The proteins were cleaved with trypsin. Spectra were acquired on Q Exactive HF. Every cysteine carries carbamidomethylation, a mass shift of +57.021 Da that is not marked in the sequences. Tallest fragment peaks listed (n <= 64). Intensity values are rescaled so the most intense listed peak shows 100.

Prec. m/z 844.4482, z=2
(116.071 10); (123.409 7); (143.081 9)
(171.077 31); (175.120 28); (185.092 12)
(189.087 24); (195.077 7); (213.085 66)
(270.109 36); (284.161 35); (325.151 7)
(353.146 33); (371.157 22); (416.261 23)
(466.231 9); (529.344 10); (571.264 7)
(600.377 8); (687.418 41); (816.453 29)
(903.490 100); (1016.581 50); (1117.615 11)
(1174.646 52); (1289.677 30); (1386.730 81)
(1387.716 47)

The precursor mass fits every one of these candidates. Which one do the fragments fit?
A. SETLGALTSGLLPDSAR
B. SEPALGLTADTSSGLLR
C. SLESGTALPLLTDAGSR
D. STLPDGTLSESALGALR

D (STLPDGTLSESALGALR). b and y ions matched to peaks: 1 for A, 1 for B, 1 for C and 14 for D.

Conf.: 99%
Peaks accounted for: 903.490 (y9), 1386.730 (y14), 213.085 (internal PD), 1174.646 (y12), 1016.581 (y10), 687.418 (y7), 270.109 (internal PDG), 284.161 (b3-H2O), 171.077 (b2-H2O), 1289.677 (y13), 816.453 (y8), 175.120 (y1), 189.087 (b2), 416.261 (y4), 371.157 (internal PDGT), 185.092 (internal PD-CO), 1117.615 (y11), 529.344 (y5), 600.377 (y6), 571.264 (b6)